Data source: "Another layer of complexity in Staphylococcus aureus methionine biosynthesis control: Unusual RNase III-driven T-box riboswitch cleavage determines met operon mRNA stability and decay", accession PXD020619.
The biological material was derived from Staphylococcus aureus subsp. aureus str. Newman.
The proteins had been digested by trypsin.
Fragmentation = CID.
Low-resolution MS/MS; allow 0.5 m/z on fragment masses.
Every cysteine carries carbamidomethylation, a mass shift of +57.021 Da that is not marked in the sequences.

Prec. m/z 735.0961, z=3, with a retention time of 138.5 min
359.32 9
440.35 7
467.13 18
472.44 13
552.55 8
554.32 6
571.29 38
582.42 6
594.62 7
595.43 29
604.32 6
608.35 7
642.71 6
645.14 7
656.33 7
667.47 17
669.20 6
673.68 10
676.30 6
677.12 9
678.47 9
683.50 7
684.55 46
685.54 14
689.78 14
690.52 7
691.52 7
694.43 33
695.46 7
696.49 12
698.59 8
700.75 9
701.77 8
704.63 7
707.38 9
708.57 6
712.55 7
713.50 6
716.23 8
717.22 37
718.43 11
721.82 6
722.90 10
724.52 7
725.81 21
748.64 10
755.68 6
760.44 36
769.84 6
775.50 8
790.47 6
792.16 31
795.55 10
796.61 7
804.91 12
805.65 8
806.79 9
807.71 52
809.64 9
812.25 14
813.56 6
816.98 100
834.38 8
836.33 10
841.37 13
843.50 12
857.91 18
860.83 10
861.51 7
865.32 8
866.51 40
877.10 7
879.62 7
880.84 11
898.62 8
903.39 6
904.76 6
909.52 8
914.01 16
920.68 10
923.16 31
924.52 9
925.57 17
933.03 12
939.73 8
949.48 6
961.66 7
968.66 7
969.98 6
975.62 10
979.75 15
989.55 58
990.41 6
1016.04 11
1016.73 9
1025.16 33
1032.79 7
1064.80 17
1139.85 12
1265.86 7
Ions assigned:
- 595.43: y5
- 694.43: y6 +V
- 807.71: y7 +L
- 920.68: y8 +L
- 1064.80: y10 +GS
- 582.42: y11^2 +V
- 696.49: y14^2 +NGG
- 760.44: y16^2 +GA
- 816.98: y17^2 +I
- 866.51: y18^2 +V
- 923.16: y19^2 +L
- 979.75: y20^2 +I
- 359.32: b3 +MNI
- 472.44: b4 +L
- 571.29: b5 +V
- 684.55: b6 +I
- 1139.85: b12
- 755.68: b16^2
- 804.91: b17^2 +V
- 933.03: b19^2 +QQ
- 989.55: b20^2 +L
- 1025.16: b21^2 +A
- 554.32: b5-17
- 667.47: b6-17
- 724.52: b7-17
- 795.55: b8-17
- 909.52: b9-17
- 685.54: b6 iso1
- 695.46: y6 iso1
- 796.61: b8-17 iso1
Candidate: MNILVIGANGGVGSLLVQQLAK[Label:13C(6)15N(2)] (high)
Elemental formula: C91[13C]6H171N25[15N]2O28S | Calculated mass: 2202.2650 Da | Matched intensity: 51% | Cleavages seen: 15 of 21 | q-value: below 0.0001 | Measured neutral mass: 2202.266 Da | Residues the ladder does not order: M1-N2, G7-A8, N9-G11, G13-S14